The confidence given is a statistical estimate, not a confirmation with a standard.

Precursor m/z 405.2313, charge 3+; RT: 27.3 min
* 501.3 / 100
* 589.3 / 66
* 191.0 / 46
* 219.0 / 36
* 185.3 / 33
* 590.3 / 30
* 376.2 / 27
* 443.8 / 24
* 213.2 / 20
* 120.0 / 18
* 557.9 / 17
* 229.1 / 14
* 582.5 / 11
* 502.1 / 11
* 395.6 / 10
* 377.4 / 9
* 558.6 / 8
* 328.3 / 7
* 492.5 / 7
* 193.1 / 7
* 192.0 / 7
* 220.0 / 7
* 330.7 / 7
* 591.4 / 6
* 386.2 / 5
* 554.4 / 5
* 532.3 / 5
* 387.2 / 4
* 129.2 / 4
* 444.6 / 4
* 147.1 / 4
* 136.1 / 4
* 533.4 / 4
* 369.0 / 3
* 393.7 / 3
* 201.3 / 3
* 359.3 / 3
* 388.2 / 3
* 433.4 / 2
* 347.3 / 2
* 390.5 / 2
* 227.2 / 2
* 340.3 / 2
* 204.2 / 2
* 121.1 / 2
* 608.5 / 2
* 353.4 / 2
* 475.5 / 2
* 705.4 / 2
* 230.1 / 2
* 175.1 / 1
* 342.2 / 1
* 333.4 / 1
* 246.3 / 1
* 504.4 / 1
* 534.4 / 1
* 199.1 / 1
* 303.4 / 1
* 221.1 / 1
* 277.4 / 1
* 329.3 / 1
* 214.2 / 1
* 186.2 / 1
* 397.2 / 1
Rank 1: VLDPEGK[Carbamidomethyl]GTIK
Probability: 55%
Precursor neutral mass: 1212.672 Da
Marked peaks:
* 501.3 / 100 y9 2+
* 589.3 / 66 ?
* 191.0 / 46 ?
* 219.0 / 36 ?
* 185.3 / 33 a2
* 590.3 / 30 ?
* 376.2 / 27 ?
* 443.8 / 24 y8 2+
* 213.2 / 20 b2
* 120.0 / 18 ?
* 557.9 / 17 y10 2+
* 229.1 / 14 ?
* 582.5 / 11 ?
* 502.1 / 11 ?
* 395.6 / 10 y7 2+
* 377.4 / 9 ?
* 558.6 / 8 ?
* 328.3 / 7 b3
* 492.5 / 7 ?
* 193.1 / 7 ?
* 192.0 / 7 ?
* 220.0 / 7 ?
* 330.7 / 7 y6 2+
* 591.4 / 6 ?
* 386.2 / 5 ?
* 554.4 / 5 b5
* 532.3 / 5 ?
* 387.2 / 4 ?
* 129.2 / 4 y1-H2O
* 444.6 / 4 ?
* 147.1 / 4 y1
* 136.1 / 4 ?
* 533.4 / 4 ?
* 369.0 / 3 ?
* 393.7 / 3 ?
* 201.3 / 3 ?
* 359.3 / 3 ?
* 388.2 / 3 ?
* 433.4 / 2 ?
* 347.3 / 2 ?
* 390.5 / 2 ?
* 227.2 / 2 ?
* 340.3 / 2 ?
* 204.2 / 2 ?
* 121.1 / 2 ?
* 608.5 / 2 ?
* 353.4 / 2 ?
* 475.5 / 2 ?
* 705.4 / 2 ?
* 230.1 / 2 ?
* 175.1 / 1 ?
* 342.2 / 1 ?
* 333.4 / 1 ?
* 246.3 / 1 ?
* 504.4 / 1 ?
* 534.4 / 1 ?
* 199.1 / 1 ?
* 303.4 / 1 ?
* 221.1 / 1 ?
* 277.4 / 1 ?
* 329.3 / 1 ?
* 214.2 / 1 ?
* 186.2 / 1 ?
* 397.2 / 1 ?

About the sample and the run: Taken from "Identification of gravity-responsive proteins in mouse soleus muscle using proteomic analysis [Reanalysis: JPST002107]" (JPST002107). The sample under study is from Mus musculus. Conditions of this sample: strain: C57BL/6J; material: soleus muscle; treatment: spaceflight. Peptides were produced with trypsin as the protease. The peptides were measured on LTQ Orbitrap Elite. Fragment tolerance: 0.5 m/z.